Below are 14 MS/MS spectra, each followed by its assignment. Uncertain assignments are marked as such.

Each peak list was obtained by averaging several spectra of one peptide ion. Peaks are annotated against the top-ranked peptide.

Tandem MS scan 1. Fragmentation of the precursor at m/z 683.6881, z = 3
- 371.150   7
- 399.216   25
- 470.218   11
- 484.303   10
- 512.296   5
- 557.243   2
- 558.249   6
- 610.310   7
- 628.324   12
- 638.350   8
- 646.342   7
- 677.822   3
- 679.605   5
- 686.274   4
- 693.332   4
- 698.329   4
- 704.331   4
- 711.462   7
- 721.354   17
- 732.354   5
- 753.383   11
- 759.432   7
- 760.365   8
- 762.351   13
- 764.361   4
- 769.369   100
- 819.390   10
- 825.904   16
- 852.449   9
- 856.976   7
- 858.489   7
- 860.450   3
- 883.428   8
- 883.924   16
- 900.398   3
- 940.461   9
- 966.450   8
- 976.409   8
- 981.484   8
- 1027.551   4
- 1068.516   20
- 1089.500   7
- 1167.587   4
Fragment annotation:
m/z 638.350: y6
m/z 753.383: y7 +D
m/z 852.449: y8 +V
m/z 981.484: y9 +E
m/z 1167.587: y11 +VS
m/z 769.369: y15++
m/z 825.904: y16++ +I
m/z 883.428: y17++ +D
m/z 399.216: b4
m/z 512.296: b5 +I
m/z 1068.516: b11
m/z 760.365: y15-H2O++
m/z 484.303: a5
m/z 371.150: internal PSDA
m/z 470.218: internal PSDAV
m/z 557.243: internal PSDAVS
m/z 883.924: y17++ M+1
What it could be:
- GIIDIPSDAVSEVDISHGPK (probable)
Calculated monoisotopic mass: 2048.0426 Da
Cleavages seen: 8 of 19
Residues the ladder does not order: G1-I3, P6-A9, V10-S11, I15-K20

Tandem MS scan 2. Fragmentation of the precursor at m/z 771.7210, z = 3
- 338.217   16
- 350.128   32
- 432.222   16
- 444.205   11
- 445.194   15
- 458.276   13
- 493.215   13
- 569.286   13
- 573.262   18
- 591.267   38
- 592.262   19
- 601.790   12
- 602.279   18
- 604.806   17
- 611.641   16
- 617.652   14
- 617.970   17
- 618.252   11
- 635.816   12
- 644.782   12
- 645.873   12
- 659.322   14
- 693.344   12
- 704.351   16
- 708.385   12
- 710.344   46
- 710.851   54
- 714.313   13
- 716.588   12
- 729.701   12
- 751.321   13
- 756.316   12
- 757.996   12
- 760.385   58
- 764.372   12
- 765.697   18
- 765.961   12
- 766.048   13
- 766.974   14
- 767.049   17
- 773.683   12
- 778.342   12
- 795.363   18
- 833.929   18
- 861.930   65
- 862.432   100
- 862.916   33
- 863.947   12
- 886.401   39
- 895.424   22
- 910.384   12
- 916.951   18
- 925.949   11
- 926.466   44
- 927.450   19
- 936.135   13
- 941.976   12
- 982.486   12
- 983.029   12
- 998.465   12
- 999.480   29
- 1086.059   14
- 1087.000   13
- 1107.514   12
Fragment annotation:
m/z 493.215: y3 +WC[Carbamidomethyl]K
m/z 998.465: y8
m/z 604.806: y10++ +PL
m/z 710.344: y12++ +PN
m/z 861.930: y15++ +GFV
m/z 925.949: y16++ +Q
m/z 982.486: y17++ +L
m/z 350.128: b3 +FN[Deamidated]S
m/z 591.267: b5 +LQ
m/z 795.363: b7 +GF
m/z 916.951: y16-H2O++
m/z 445.194: b4-H2O
m/z 573.262: b5-H2O
m/z 778.342: b7-NH3
m/z 765.697: precursor-H2O+++
m/z 766.048: precursor-NH3+++
m/z 432.222: internal QGFV
m/z 444.205: internal N[Deamidated]SLQ
m/z 592.262: b5 M+1
m/z 710.851: y12++ M+1
m/z 862.432: y15++ M+1
What it could be:
- FN[Deamidated]SLQGFVPNPLLSPAHWC[Carbamidomethyl]K (uncertain)
- FNSLQGFVPN[Deamidated]PLLSPAHWC[Carbamidomethyl]K (outside chance)
- FNSLQ[Deamidated]GFVPNPLLSPAHWC[Carbamidomethyl]K (outside chance)

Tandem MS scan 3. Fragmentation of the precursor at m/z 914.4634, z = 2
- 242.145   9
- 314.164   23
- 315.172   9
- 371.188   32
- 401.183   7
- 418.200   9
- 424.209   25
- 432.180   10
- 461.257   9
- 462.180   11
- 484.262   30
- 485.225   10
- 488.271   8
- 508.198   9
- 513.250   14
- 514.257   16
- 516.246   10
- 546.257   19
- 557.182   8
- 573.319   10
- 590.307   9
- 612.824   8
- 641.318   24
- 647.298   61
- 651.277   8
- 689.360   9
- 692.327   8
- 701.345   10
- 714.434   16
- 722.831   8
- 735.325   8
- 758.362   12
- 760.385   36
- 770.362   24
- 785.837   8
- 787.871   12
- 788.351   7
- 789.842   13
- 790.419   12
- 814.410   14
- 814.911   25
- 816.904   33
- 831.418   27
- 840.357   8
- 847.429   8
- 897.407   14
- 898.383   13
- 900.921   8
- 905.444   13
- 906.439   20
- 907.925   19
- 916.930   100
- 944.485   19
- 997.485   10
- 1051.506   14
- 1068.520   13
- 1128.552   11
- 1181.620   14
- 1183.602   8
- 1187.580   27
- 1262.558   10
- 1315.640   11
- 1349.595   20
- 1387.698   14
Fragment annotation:
m/z 418.200: y3 +NER
m/z 546.257: y4 +Q
m/z 647.298: y5 +T
m/z 760.385: y6 +I
m/z 831.418: y7 +A
m/z 944.485: y8 +L
m/z 1187.580: y10 +EN
m/z 1315.640: y11 +Q
m/z 814.410: y14++ +IQA
m/z 314.164: b3 +EAI
m/z 513.250: b5 +QA
m/z 641.318: b6 +Q
m/z 770.362: b7 +E
m/z 997.485: b9 +NL
m/z 1068.520: b10 +A
m/z 1181.620: b11 +I
m/z 424.209: b4-H2O
m/z 1051.506: b10-NH3
m/z 905.444: precursor-H2O++
m/z 485.225: internal QENL
m/z 315.172: b3 M+1
m/z 814.911: y14++ M+1
What it could be:
- EAIQAQENLAITQNER (secure)
Calculated monoisotopic mass: 1826.9123 Da
Cleavages seen: 11 of 15
Residues the ladder does not order: E1-A2, Q4-A5, N14-R16

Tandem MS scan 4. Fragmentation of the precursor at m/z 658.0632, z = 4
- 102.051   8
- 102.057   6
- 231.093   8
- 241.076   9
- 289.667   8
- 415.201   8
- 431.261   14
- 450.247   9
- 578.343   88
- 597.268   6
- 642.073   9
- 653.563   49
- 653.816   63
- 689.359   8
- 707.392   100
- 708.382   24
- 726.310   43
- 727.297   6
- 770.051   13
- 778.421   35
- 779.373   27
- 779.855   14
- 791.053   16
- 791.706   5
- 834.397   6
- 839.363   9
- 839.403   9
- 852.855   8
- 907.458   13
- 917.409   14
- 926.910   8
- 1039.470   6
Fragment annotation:
m/z 431.261: y3 +QRK
m/z 578.343: y4 +F
m/z 289.667: y4++
m/z 707.392: y5 +E
m/z 778.421: y6 +A
m/z 907.458: y7 +E
m/z 791.053: y19+++
m/z 689.359: y5-H2O
m/z 241.076: b2-H2O
m/z 597.268: b5-H2O
m/z 726.310: b6-H2O
m/z 727.297: b6-NH3
m/z 839.403: b7-H2O
m/z 1039.470: b9-H2O
m/z 779.373: b13-H2O++
m/z 779.855: b13-NH3++
m/z 917.409: b15-H2O++
m/z 102.057: a1
m/z 231.093: a2
m/z 642.073: precursor-CH4SO++++
m/z 653.563: precursor-H2O++++
m/z 653.816: precursor-NH3++++
What it could be:
- EEAEREIAEYRAQM[Oxidation]EAEFQRK (probable)
Calculated monoisotopic mass: 2628.2238 Da
Cleavages seen: 6 of 20
Residues the ladder does not order: A3-M14, Q19-K21

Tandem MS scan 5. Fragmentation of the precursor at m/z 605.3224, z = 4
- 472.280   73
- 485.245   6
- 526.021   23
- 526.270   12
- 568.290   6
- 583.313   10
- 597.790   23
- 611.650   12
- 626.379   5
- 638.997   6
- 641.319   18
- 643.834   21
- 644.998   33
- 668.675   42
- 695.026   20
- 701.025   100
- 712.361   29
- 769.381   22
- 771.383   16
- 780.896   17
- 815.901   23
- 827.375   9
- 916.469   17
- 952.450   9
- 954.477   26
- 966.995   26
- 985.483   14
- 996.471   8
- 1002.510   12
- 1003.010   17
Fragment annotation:
m/z 472.280: y4
m/z 771.383: y7 +PSD
m/z 643.834: y11++
m/z 712.361: y12++ +H
m/z 780.896: y13++ +H
m/z 966.995: y17++
m/z 644.998: y17+++
m/z 1002.510: y18++ +A
m/z 668.675: y18+++
m/z 701.025: y19+++ +P
m/z 526.021: y19++++
m/z 916.469: b17++
m/z 526.270: y19++++ M+1
m/z 1003.010: y18++ M+1
What it could be:
- GFLPATGTLHHYRPVPSDPTVR (probable)
Calculated monoisotopic mass: 2417.2604 Da
Cleavages seen: 9 of 21
Residues the ladder does not order: G1-L3, T6-L9, Y12-V15, P16-S17, P19-R22

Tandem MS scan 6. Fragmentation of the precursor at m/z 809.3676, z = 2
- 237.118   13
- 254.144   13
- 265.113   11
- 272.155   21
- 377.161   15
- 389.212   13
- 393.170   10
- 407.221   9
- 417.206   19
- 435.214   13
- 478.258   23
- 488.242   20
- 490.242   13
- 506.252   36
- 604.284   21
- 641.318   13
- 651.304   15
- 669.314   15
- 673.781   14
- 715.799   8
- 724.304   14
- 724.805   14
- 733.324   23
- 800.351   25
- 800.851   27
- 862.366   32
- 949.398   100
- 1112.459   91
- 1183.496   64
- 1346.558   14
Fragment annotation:
m/z 377.161: y3 +DDK
m/z 490.242: y4 +L
m/z 604.284: y5 +N
m/z 733.324: y6 +E
m/z 862.366: y7 +E
m/z 949.398: y8 +S
m/z 1112.459: y9 +Y
m/z 1183.496: y10 +A
m/z 1346.558: y11 +Y
m/z 673.781: y11++
m/z 724.304: y12++ +T
m/z 272.155: b3 +GLT
m/z 435.214: b4 +Y
m/z 506.252: b5 +A
m/z 669.314: b6 +Y
m/z 254.144: b3-H2O
m/z 417.206: b4-H2O
m/z 488.242: b5-H2O
m/z 651.304: b6-H2O
m/z 407.221: a4
m/z 478.258: a5
m/z 641.318: a6
m/z 800.351: precursor-H2O++
m/z 237.118: internal TY-CO
m/z 265.113: internal TY
m/z 724.805: y12++ M+1
m/z 800.851: precursor-H2O++ M+1
What it could be:
- GLTYAYSEENLDDK (secure)
Calculated monoisotopic mass: 1616.7206 Da
Cleavages seen: 10 of 13
Residues the ladder does not order: G1-L2, D12-K14

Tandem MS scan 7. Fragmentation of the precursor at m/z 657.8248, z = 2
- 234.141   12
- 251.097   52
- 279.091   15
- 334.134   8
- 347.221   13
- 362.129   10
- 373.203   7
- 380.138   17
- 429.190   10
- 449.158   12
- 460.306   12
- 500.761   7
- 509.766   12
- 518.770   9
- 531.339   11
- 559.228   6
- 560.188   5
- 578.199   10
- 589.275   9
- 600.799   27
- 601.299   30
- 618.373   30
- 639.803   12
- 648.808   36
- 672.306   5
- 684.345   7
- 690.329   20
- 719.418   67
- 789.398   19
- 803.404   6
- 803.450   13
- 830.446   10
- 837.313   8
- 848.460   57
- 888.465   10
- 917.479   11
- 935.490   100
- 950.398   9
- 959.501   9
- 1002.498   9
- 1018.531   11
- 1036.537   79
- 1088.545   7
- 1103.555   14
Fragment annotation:
m/z 234.141: y2 +SK
m/z 347.221: y3 +I
m/z 460.306: y4 +L
m/z 531.339: y5 +A
m/z 618.373: y6 +S
m/z 719.418: y7 +T
m/z 848.460: y8 +E
m/z 935.490: y9 +S
m/z 1036.537: y10 +T
m/z 518.770: y10++
m/z 279.091: b2 +DY
m/z 380.138: b3 +T
m/z 830.446: y8-H2O
m/z 917.479: y9-H2O
m/z 1018.531: y10-H2O
m/z 509.766: y10-H2O++
m/z 362.129: b3-H2O
m/z 449.158: b4-H2O
m/z 578.199: b5-H2O
m/z 837.313: b8-H2O
m/z 950.398: b9-H2O
m/z 251.097: a2
m/z 648.808: precursor-H2O++
m/z 373.203: internal TSAL
What it could be:
- DYTSETSALISK (secure)
Calculated monoisotopic mass: 1313.6351 Da
Cleavages seen: 9 of 11
Residues the ladder does not order: D1-Y2, S11-K12

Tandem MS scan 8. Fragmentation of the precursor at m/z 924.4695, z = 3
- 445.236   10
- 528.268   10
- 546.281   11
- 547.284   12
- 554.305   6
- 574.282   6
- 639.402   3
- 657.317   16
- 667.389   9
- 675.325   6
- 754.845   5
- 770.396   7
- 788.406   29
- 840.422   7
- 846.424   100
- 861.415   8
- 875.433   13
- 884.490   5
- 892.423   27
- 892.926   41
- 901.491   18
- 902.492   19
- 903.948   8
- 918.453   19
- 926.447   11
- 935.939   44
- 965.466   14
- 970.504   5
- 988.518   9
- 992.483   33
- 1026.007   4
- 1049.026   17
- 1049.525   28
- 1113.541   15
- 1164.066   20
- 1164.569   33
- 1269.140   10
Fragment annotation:
m/z 574.282: y6
m/z 965.466: y9 +PFF
m/z 892.423: y16++
m/z 935.939: y17++ +S
m/z 992.483: y18++ +L
m/z 1049.026: y19++ +L
m/z 1113.541: y20++ +E
m/z 1164.066: y21++ +T
m/z 1269.140: y23++ +PL
m/z 846.424: y23+++
m/z 875.433: y24+++ +S
m/z 445.236: b4
m/z 546.281: b5 +T
m/z 675.325: b6 +E
m/z 788.406: b7 +L
m/z 901.491: b8 +L
m/z 988.518: b9 +S
m/z 903.948: b16++
m/z 1026.007: b18++ +PF
m/z 528.268: b5-H2O
m/z 657.317: b6-H2O
m/z 770.396: b7-H2O
m/z 970.504: b9-H2O
m/z 918.453: precursor-H2O+++
m/z 554.305: internal PLTEL
m/z 667.389: internal PLTELL
m/z 892.926: y16++ M+1
m/z 902.492: b8 M+1
m/z 1049.525: y19++ M+1
m/z 1164.569: y21++ M+1
What it could be:
- FSPLTELLSPGLHHYNPFFTPSGGR (probable)
Calculated monoisotopic mass: 2770.3867 Da
Cleavages seen: 11 of 24
Residues the ladder does not order: P3-L4, P10-N16, P17-F18, T20-R25

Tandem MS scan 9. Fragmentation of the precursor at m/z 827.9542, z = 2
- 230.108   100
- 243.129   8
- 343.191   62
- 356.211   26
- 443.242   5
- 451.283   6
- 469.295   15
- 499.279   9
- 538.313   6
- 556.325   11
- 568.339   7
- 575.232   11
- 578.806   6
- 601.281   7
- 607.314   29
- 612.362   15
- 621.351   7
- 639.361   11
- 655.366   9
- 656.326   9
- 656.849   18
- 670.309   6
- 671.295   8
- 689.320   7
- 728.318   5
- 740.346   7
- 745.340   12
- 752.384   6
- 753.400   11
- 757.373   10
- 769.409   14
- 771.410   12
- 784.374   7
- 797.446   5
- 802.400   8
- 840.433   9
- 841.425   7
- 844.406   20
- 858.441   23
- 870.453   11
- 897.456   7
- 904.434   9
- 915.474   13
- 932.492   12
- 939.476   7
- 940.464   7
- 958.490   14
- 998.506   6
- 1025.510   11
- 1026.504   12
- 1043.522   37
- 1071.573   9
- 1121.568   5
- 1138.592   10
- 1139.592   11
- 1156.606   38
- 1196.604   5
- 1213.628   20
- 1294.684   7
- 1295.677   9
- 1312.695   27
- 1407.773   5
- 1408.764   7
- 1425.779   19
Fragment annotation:
m/z 230.108: y2 +PN
m/z 343.191: y3 +L
m/z 499.279: y5 +GV
m/z 612.362: y6 +I
m/z 797.446: y8 +GQ
m/z 998.506: y10 +NS
m/z 243.129: b2 +EI
m/z 356.211: b3 +I
m/z 469.295: b4 +L
m/z 556.325: b5 +S
m/z 771.410: b7 +TN
m/z 858.441: b8 +S
m/z 915.474: b9 +G
m/z 1043.522: b10 +Q
m/z 1156.606: b11 +I
m/z 1213.628: b12 +G
m/z 1312.695: b13 +V
m/z 1425.779: b14 +L
m/z 451.283: b4-H2O
m/z 538.313: b5-H2O
m/z 639.361: b6-H2O
m/z 753.400: b7-H2O
m/z 840.433: b8-H2O
m/z 841.425: b8-NH3
m/z 897.456: b9-H2O
m/z 1025.510: b10-H2O
m/z 1026.504: b10-NH3
m/z 1138.592: b11-H2O
m/z 1139.592: b11-NH3
m/z 1196.604: b12-NH3
m/z 1294.684: b13-H2O
m/z 1295.677: b13-NH3
m/z 1407.773: b14-H2O
m/z 1408.764: b14-NH3
What it could be:
- EIILSTNSGQIGVLPN (secure)
Calculated monoisotopic mass: 1653.8938 Da
Cleavages seen: 13 of 15
Residues the ladder does not order: E1-I2, P15-N16

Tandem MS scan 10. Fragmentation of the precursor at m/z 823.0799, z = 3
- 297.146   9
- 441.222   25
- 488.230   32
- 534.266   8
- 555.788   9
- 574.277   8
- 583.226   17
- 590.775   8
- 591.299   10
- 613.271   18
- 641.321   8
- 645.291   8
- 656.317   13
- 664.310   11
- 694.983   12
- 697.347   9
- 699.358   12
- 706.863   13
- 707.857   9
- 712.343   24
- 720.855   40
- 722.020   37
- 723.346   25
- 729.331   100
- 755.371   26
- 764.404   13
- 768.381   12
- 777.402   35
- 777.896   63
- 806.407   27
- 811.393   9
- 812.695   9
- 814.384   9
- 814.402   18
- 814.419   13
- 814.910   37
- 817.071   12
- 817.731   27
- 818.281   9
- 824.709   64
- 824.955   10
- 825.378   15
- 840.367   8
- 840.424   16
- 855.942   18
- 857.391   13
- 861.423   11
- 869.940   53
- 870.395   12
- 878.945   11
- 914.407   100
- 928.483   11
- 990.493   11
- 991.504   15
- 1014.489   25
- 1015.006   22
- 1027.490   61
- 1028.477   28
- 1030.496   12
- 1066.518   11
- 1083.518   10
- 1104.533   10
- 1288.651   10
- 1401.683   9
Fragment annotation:
m/z 488.230: y4
m/z 729.331: y7 +PGS
m/z 857.391: y8 +Q
m/z 914.407: y9 +G
m/z 1027.490: y10 +L
m/z 1401.683: y13 +NFL
m/z 814.402: y15++ +PE
m/z 722.020: y20+++
m/z 441.222: b4
m/z 613.271: b6 +GD
m/z 712.343: b7 +V
m/z 840.424: b8 +K
m/z 1066.518: b10 +PE
m/z 590.775: b11++ +N
m/z 664.310: b12++ +F
m/z 720.855: b13++ +L
m/z 777.402: b14++ +L
m/z 869.940: b16++ +GQ
m/z 990.493: b19++ +PGS
m/z 840.367: y8-NH3
m/z 768.381: b14-H2O++
m/z 861.423: b16-NH3++
m/z 1030.496: b20-NH3++
m/z 817.071: precursor-H2O+++
m/z 583.226: internal PGSPED
m/z 777.896: b14++ M+1
m/z 1028.477: y10 M+1
What it could be:
- GFVHGDVKPENFLLGQPGSPEDK (secure)
Calculated monoisotopic mass: 2466.2179 Da
Cleavages seen: 13 of 22
Residues the ladder does not order: G1-V3, G5-D6, P9-E10, P17-S19, P20-K23

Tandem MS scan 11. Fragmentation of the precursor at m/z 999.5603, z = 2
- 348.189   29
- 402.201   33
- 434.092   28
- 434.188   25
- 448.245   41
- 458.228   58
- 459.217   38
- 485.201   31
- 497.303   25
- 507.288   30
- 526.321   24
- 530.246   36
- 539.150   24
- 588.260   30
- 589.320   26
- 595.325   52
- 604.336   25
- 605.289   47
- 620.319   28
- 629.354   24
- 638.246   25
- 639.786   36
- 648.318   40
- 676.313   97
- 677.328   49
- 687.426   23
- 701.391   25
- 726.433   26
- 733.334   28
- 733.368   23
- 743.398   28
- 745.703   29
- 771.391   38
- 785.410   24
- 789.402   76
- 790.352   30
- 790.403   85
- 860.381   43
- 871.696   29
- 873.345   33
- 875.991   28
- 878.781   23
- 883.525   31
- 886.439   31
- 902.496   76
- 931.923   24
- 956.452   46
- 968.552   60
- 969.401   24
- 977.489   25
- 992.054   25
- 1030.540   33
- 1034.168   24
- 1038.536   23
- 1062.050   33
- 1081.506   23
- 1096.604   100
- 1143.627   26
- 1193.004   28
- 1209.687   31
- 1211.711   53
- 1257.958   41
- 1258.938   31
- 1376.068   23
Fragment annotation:
m/z 448.245: y4
m/z 595.325: y5 +F
m/z 968.552: y8 +LLF
m/z 1096.604: y10 +GA
m/z 1209.687: y11 +I
m/z 605.289: b5
m/z 676.313: b6 +A
m/z 789.402: b7 +L
m/z 902.496: b8 +I
m/z 1030.540: b10 +GA
m/z 1143.627: b11 +L
m/z 588.260: b5-NH3
m/z 771.391: b7-H2O
m/z 648.318: a6
m/z 677.328: b6 M+1
What it could be:
- FTQDLALIGALLFFLGMK (probable)
Calculated monoisotopic mass: 1997.1060 Da
Cleavages seen: 8 of 17
Residues the ladder does not order: F1-L5, G9-A10, L12-F13, L15-K18

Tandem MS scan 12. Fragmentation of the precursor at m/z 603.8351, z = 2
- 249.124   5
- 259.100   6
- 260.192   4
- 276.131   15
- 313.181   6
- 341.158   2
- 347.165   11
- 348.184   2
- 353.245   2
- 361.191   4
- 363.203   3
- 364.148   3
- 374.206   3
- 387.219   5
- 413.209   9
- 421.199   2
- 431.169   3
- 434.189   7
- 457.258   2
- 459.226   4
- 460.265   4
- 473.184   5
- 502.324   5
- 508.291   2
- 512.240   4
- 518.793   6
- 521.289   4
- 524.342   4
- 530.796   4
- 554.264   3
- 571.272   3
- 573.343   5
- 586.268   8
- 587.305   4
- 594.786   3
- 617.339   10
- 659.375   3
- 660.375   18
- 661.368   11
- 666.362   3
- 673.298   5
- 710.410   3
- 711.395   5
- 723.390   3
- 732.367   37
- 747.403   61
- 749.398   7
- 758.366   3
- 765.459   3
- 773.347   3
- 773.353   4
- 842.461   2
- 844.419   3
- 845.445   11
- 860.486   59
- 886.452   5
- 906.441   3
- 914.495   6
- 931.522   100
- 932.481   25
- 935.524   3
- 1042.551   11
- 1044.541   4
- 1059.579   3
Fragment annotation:
m/z 361.191: y2 +WR
m/z 573.343: y4 +LV
m/z 660.375: y5 +S
m/z 374.206: y6++ +S
m/z 860.486: y7 +L
m/z 931.522: y8 +A
m/z 1059.579: y9 +Q
m/z 276.131: b2 +FQ
m/z 347.165: b3 +A
m/z 747.403: b7
m/z 914.495: y8-NH3
m/z 457.258: y8-H2O++
m/z 1042.551: y9-NH3
m/z 521.289: y9-H2O++
m/z 259.100: b2-NH3
m/z 313.181: internal QAL
m/z 387.219: internal SSLV
m/z 661.368: y5 M+1
What it could be:
- FQALSSLVWR (secure)
Calculated monoisotopic mass: 1205.6557 Da
Cleavages seen: 8 of 9
Residues the ladder does not order: W9-R10

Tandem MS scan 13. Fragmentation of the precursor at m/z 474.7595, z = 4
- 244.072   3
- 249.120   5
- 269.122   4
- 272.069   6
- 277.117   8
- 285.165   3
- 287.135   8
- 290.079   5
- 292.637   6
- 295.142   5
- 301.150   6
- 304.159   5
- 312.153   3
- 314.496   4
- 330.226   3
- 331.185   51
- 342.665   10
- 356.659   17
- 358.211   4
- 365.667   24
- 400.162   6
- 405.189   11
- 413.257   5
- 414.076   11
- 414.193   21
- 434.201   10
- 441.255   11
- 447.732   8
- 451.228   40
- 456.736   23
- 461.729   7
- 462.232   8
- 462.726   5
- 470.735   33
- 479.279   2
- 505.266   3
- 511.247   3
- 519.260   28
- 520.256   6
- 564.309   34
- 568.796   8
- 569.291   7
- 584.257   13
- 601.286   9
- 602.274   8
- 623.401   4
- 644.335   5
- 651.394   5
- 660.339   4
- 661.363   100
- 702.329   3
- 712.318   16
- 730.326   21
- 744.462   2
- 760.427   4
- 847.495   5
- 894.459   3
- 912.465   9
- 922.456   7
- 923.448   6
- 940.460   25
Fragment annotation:
m/z 304.159: y2 +ER
m/z 451.228: y3 +F
m/z 564.309: y4 +L
m/z 661.363: y5 +P
m/z 331.185: y5++
m/z 760.427: y6 +V
m/z 290.079: b2 +EC[Carbamidomethyl]
m/z 602.274: b5 +GVR
m/z 730.326: b6 +Q
m/z 365.667: b6++
m/z 414.193: b7++ +P
m/z 940.460: b8 +L
m/z 470.735: b8++
m/z 519.260: b9++ +P
m/z 568.796: b10++ +V
m/z 287.135: y2-NH3
m/z 434.201: y3-NH3
m/z 644.335: y5-NH3
m/z 272.069: b2-H2O
m/z 584.257: b5-H2O
m/z 712.318: b6-H2O
m/z 356.659: b6-H2O++
m/z 405.189: b7-H2O++
m/z 922.456: b8-H2O
m/z 461.729: b8-H2O++
m/z 702.329: a6
m/z 912.465: a8
m/z 249.120: internal FE-CO
m/z 277.117: internal FE
m/z 285.165: internal RQ
m/z 358.211: internal PLF
m/z 441.255: internal GVRQ
m/z 462.232: b8-H2O++ M+1
m/z 462.726: b8-H2O++ M+2
m/z 569.291: b10++ M+1
m/z 923.448: b8-H2O M+1
What it could be:
- EC[Carbamidomethyl]GVRQPLPVVPLFER (secure)
Calculated monoisotopic mass: 1895.0087 Da
Cleavages seen: 11 of 15
Residues the ladder does not order: E1-C2, G3-R5, E15-R16

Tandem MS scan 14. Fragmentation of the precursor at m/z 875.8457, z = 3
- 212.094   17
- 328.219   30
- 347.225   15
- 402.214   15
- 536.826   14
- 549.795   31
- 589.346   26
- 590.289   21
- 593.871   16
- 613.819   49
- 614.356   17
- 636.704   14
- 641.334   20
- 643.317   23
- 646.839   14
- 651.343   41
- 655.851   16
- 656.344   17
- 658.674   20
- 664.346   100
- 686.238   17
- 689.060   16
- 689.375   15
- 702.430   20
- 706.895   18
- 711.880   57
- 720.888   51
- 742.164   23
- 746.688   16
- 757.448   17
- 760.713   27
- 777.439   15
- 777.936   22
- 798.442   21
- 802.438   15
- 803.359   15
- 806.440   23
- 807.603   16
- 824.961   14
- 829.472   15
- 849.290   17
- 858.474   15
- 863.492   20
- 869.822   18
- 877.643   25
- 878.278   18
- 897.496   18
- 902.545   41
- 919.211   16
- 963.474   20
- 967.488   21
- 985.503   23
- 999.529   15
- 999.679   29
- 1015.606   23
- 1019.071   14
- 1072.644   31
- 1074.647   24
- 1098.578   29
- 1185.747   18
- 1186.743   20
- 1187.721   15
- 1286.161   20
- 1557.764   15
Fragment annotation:
m/z 347.225: y3 +LSK
m/z 589.346: y5 +EI
m/z 702.430: y6 +I
m/z 902.545: y8 +SL
m/z 1072.644: y10 +GI
m/z 536.826: y10++
m/z 1185.747: y11 +I
m/z 985.503: b9
m/z 1098.578: b10 +I
m/z 549.795: b10++
m/z 613.819: b11++ +Q
m/z 664.346: b12++ +T
m/z 720.888: b13++ +I
m/z 777.439: b14++ +I
m/z 1019.071: b19++
m/z 651.343: b6-H2O
m/z 967.488: b9-H2O
m/z 711.880: b13-H2O++
m/z 897.496: b17-NH3++
m/z 869.822: precursor-H2O+++
m/z 328.219: internal TII
m/z 777.936: b14++ M+1
m/z 1186.743: y11 M+1
What it could be:
- GFIHTITSQIQTIIGISLIEILSK (probable)
Calculated monoisotopic mass: 2624.5153 Da
Cleavages seen: 10 of 23
Residues the ladder does not order: G1-Q9, G15-I16, S17-L18, E20-I21, L22-K24

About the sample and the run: Sample origin: Zea mays. Ion dissociation was performed by CID.